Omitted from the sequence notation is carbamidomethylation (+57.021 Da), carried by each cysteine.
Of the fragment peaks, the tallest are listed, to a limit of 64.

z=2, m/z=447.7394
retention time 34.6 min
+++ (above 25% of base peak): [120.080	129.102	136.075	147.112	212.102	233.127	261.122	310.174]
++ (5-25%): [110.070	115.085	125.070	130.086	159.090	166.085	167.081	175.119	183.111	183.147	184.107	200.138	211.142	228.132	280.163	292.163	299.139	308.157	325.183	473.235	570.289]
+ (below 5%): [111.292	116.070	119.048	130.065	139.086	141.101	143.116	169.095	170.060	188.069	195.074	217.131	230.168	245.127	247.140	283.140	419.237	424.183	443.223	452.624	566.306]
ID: NPIYPYK (confidence 0.75)
Labelled peaks: y_1-H2O 129.102 | y_1-NH3 130.086 | immonium Y 136.075 | y_1 147.112 | int PI-CO 183.147 | a_2 184.107 | b_2-NH3 195.074 | int PI 211.142 | b_2 212.102 | int YP-CO 233.127 | int YP 261.122 | y_2-H2O 292.163 | b_3-NH3 308.157 | y_2 310.174 | b_3 325.183 | int YPY 424.183 | y_4 570.289

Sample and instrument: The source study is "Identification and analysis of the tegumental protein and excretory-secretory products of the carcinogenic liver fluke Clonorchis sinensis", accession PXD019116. The study covers Rattus norvegicus and Clonorchis sinensis. Experimental condition: time: adult stage. The proteins had been digested by trypsin. Run on LTQ Orbitrap Elite.